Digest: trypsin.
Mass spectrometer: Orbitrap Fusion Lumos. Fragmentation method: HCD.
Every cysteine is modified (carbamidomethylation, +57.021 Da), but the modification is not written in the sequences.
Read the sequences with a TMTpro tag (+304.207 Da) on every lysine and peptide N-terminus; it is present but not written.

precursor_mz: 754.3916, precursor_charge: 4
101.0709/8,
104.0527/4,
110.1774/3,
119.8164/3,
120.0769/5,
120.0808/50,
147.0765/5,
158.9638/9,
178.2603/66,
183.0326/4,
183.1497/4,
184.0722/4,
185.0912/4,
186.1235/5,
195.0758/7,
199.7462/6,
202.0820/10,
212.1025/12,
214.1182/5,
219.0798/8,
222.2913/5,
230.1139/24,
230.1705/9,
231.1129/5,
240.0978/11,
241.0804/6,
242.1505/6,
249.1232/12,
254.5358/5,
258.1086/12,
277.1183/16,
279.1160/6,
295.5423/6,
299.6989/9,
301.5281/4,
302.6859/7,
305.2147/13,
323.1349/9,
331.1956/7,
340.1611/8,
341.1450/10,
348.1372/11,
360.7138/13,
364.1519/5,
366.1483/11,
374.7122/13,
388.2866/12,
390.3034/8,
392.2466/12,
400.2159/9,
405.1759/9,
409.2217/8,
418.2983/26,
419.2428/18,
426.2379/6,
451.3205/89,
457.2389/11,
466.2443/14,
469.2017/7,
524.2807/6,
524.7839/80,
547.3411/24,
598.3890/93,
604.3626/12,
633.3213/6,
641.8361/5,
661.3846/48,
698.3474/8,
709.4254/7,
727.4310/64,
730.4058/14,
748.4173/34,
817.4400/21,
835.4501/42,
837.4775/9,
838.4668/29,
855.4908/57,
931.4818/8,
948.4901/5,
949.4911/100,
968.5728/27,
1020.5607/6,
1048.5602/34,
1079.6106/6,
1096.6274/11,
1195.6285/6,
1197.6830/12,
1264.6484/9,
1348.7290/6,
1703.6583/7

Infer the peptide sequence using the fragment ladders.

Precursor at m/z 754.3916 and 4+, hence neutral mass 3013.537 Da.

y series, C-terminal end first, starting from the mass of water plus a proton (19.018):
y1 451.3205: +432.3027 = K(+304.21)
y2 598.3890: +147.0685 = F
y3 727.4310: +129.0420 = E
y4 855.4908: +128.0598 = Q
y5 968.5728: +113.0820 = L/I
y6 1096.6274: +128.0546 = Q
y7 1197.6830: +101.0556 = T
From the final y ion to the full peptide (MH+): 1816.86 = a gap, not read here

b series read N-terminus first; origin at a proton (1.007):
b1 418.2983: +417.2910 = L/I with the terminal +304.21
b2 547.3411: +129.0428 = E
b3 604.3626: +57.0215 = G
b4 661.3846: +57.0220 = G
b5 748.4173: +87.0327 = S
b6 835.4501: +87.0328 = S
b7 949.4911: +114.0410 = N
b8 1048.5602: +99.0691 = V
b9 1195.6285: +147.0683 = F

b 1195.6285 plus y 1197.6830 differs from the neutral mass plus two protons by 622.24 = a gap, not read here

These singly charged ions give only part of the sequence: LEGGSSNVF<622.24>TQLQEFK. Leu and Ile weigh the same, so both are written L.

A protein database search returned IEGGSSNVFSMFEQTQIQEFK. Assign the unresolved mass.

SMFEQ accounts for the 622.24 gap (calc. 622.242).
The whole peptide comes to 3013.535 Da, against 3013.537 measured.

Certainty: 0.99
Marked peaks:
b7	949.49
y2	598.39
y1	451.32
y3	727.43
y4	855.49
immonium F	120.08
b4	661.38
b6	835.45
b8	1048.56
b5	748.42
y4-NH3	838.47
y5	968.57
b1	418.30
b2	547.34
int(QT)	230.11
b6-H2O	817.44
y4-H2O^2	419.24
int(FE)	277.12
b5-H2O	730.41
cleaved tag	305.21
int(QT-H2O)	212.10
int(EQ)	258.11
y7	1197.68
int(FE-CO)	249.12
b3	604.36
int(FSM-H2O)	348.14
int(EQ-H2O)	240.10
y6	1096.63
int(FSM)	366.15
int(SN)	202.08
y4-H2O	837.48
int(FEQ)	405.18
y2^2	299.70
b10-H2O	1264.65
b7-H2O	931.48
immonium Q	101.07
a1	390.30
int(SM)	219.08
y3-H2O	709.43
b9	1195.63
a8	1020.56
y6-NH3	1079.61
int(MF)	279.12
int(QI)	242.15
int(NV-CO)	186.12
int(NV)	214.12
int(SN-H2O)	184.07
immonium M	104.05